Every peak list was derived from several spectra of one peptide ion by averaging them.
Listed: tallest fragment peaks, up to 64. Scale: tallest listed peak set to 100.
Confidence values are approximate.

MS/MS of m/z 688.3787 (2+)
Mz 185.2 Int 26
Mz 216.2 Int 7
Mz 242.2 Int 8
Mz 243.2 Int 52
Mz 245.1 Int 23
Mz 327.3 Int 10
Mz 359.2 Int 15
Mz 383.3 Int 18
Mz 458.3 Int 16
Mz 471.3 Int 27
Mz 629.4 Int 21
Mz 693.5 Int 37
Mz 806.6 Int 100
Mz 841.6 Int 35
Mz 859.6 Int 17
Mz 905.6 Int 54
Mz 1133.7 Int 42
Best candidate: LEDLVLM[Oxidation]AQVTK - 90%
PTMs: oxidation on M7
Formula: C60H106N14O20S
Calculated mass: 1374.7429 Da
Matched intensity: 65%
Cleavages seen: 4 of 11
Assigned peaks: 243.2 b2, 458.3 y4-NH3, 471.3 b4, 693.5 y6, 806.6 y7, 905.6 y8, 1133.7 y10

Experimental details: Origin (species): Zea mays. Ion dissociation was performed by HCD. Fragments were measured at unit resolution, so match them within 0.5 m/z.